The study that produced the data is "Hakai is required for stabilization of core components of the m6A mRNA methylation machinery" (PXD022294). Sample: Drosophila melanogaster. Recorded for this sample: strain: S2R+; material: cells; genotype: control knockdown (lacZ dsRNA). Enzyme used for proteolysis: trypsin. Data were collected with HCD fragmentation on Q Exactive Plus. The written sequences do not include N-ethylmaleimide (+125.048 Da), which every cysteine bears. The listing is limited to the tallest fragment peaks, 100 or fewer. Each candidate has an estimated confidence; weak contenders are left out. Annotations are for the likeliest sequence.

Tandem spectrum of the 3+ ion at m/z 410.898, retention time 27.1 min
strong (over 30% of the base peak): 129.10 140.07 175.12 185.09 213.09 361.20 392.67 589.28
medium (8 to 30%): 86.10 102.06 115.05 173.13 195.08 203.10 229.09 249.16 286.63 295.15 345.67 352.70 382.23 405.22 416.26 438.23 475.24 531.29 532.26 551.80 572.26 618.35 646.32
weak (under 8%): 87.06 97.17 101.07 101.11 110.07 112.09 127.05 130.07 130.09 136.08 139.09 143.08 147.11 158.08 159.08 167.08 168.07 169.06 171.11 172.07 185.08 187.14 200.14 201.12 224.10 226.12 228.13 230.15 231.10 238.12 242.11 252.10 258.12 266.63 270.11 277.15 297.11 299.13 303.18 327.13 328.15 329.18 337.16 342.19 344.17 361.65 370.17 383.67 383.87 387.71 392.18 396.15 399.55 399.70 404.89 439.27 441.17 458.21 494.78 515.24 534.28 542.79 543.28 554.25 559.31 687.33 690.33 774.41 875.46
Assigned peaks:
175.12  y1 +R
303.18  y2 +Q
416.26  y3 +L
531.29  y4 +D
646.32  y5 +D
774.41  y6 +K
387.71  y6^2
875.46  y7 +T
438.23  y7^2
494.78  y8^2 +L
551.80  y9^2 +N
542.79  y9-18^2
543.28  y9-17^2
226.12  b2-17
439.27  b4-18
342.19  b6-17^2
399.70  b7-17^2
101.11  a1
404.89  precursor-18^3
405.22  precursor-17^3
86.10  L/I immonium
87.06  N immonium
101.07  Q immonium
112.09  R-17 immonium
Leading candidate: KNLTKDDLQR
Certainty: 99%
Theoretical neutral mass: 1229.6728 Da
Intensity explained: 21%
Bonds covered: 9 of 9
Protein: Eukaryotic translation initiation factor 3 subunit A (eIF3a, Q9VN25)
Position in protein: 312-321
Organism: Drosophila melanogaster
Precursor neutral mass: 1229.672 Da
Order not shown by the fragments: none
Looks chimeric with: ETGGNWR [z=2] - b2 231.10, y2 361.20, y3 475.24, y4 532.26, y5 589.28, y6 690.33